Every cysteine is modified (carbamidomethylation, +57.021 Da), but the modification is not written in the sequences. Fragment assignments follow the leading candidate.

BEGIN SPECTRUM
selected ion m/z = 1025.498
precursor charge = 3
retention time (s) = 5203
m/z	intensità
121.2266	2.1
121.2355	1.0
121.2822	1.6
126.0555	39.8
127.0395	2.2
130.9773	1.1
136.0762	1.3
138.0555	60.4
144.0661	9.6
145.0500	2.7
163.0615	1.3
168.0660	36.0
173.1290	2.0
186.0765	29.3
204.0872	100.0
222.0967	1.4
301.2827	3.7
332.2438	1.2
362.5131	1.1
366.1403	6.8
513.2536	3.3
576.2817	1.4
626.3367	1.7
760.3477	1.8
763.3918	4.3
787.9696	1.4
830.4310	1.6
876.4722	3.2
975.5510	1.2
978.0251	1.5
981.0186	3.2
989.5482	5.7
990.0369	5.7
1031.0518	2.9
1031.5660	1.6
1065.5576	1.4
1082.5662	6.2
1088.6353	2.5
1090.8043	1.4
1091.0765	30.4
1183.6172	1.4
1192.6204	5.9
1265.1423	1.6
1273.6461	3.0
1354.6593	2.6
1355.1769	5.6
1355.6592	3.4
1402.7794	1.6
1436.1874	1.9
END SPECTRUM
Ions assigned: 138.06 (oxonium HexNAc fragment) | 144.07 (oxonium HexNAc fragment) | 168.07 (oxonium HexNAc-2H2O) | 186.08 (oxonium HexNAc-H2O) | 204.09 (oxonium HexNAc) | 366.14 (oxonium HexHexNAc) | 513.25 (y4) | 576.28 (b5) | 626.34 (y5) | 763.39 (y6) | 876.47 (y7) | 975.55 (y8) | 989.55 (Y0²⁺) | 1088.64 (y9) | 1091.08 (Y1²⁺) | 1192.62 (Y2²⁺) | 1273.65 (Y3²⁺) | 1354.66 (Y4²⁺) | 1402.78 (y12)
Match: NSFN(+1095.40)ISNLLVLHLSHNR via the M+1 peak, probability 0.90
Modifications: an N-glycan of composition HexNAc3Hex3 on N4; Monoisotopic mass: 3072.4510 Da; Cleavages seen: 7 of 16; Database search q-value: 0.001; Species: Homo sapiens; Neutral mass: 3073.472 Da (M+1 peak)

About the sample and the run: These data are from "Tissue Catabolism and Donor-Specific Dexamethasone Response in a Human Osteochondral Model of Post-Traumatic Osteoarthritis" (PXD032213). Sample organism: Homo sapiens. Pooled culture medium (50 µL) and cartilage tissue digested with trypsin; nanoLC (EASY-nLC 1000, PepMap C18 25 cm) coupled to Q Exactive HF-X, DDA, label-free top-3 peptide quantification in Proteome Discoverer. Experimental condition: material: articular cartilage; clinical group: normal (Collins grade 0-1); treatment: no treatment; time: 21 days culture; medium: low-glucose phenol red-free DMEM. Proteolytic enzyme: trypsin. Setup: Q Exactive HF-X, HCD.